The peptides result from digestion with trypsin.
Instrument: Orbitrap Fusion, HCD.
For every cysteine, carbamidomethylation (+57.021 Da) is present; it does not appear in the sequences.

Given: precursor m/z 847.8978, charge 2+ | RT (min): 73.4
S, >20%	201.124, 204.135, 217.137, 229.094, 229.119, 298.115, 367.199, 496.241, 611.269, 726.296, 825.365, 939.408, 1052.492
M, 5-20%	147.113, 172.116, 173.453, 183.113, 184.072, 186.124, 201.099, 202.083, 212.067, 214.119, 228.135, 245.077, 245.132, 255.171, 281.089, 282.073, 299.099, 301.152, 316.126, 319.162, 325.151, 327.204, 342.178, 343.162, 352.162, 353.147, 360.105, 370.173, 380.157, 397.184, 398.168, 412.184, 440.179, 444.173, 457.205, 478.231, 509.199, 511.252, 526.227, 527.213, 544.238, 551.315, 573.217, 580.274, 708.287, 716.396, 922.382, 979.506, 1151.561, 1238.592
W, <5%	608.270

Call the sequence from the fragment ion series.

With m/z 847.8978 and charge 2+, the precursor has a neutral mass of 1693.781 Da.

y series, read from the C-terminus, beginning at water plus a proton (19.018):
y1 147.113: +128.095 = K
y2 204.135: +57.022 = G
y3 367.199: +163.064 = Y
y4 496.241: +129.042 = E
y5 611.269: +115.028 = D
y6 726.296: +115.027 = D
y7 825.365: +99.069 = V
y8 939.408: +114.043 = N
y9 1052.492: +113.084 = L/I
y10 1151.561: +99.069 = V
y11 1238.592: +87.031 = S
What is left from the last y ion to MH+: 456.20 = an unassigned stretch

The b-ion series, read from the N-terminus, with a start of 1.007 (one proton):
b2 229.119: +228.112 = a gap that fits D + L/I, or E + V, or M + P (order open)
b3 343.162: +114.043 = N
b4 457.205: +114.043 = N
b5 544.238: +87.033 = S

From these steps alone: <gap 228.112>NNSVLNVDDEYGK. Leu and Ile weigh the same, so both are written L.

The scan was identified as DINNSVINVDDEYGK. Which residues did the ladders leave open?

- DI: calculated 228.111, observed 228.112
Whole peptide: calculated 1693.780 Da, measured 1693.781.

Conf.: very strong
Explained peaks:
a2	201.124
y9	1052.492
y8	939.408
y3	367.199
y6	726.296
y2	204.135
int(NN)	229.094
b2	229.119
y5	611.269
int(NNS-H2O)	298.115
y7	825.365
y4	496.241
b5-H2O	526.227
y10	1151.561
int(IN)	228.135
b3	343.162
int(NNS)	316.126
y11	1238.592
b5	544.238
int(DDE)	360.105
y2-H2O	186.124
y1	147.113
y4-H2O	478.231
int(INN)	342.178
int(NS-H2O)	184.072
int(NV)	214.119
y8-NH3	922.382
int(VIN)	327.204
int(NVDD)	444.173
b4-NH3	440.179
int(NS)	202.083
b5-NH3	527.213
y6-H2O	708.287
b3-H2O	325.151
b4	457.205
int(DE)	245.077
int(NN-CO)	201.099
int(NSV)	301.152